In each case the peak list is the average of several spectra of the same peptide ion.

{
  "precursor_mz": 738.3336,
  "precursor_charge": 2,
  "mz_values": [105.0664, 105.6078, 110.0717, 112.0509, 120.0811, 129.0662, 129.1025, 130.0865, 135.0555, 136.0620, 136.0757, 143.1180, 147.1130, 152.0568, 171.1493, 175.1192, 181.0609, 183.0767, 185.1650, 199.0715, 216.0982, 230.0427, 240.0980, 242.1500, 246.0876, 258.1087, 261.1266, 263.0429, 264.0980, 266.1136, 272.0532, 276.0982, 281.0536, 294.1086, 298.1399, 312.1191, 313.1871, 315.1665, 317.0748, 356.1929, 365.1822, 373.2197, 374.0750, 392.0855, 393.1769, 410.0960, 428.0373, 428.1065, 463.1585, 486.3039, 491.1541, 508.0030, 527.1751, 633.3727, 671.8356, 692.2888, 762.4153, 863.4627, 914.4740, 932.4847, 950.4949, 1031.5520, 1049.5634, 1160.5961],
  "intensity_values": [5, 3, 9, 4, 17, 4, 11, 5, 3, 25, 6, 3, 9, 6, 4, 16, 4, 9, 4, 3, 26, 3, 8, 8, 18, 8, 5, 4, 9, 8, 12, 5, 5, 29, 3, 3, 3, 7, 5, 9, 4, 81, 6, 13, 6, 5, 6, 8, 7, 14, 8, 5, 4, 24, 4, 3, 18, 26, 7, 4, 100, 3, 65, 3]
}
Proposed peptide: MS(ph)QVSTEFIPTR
Confidence in the match: 99%
Monoisotopic mass: 1474.6527 Da
Assigned peaks:
120.0811,imm. F
175.1192,y1+
315.1665,int. QVS
356.1929,y3-NH3+
373.2197,y3+
486.3039,y4+
633.3727,y5+
762.4153,y6+
863.4627,y7+
932.4847,y8-H2O+
950.4949,y8+
1031.5520,y9-H2O+
1049.5634,y9+
1160.5961,y10-NH3+

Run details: Taxon: Escherichia coli. Fragmented by HCD.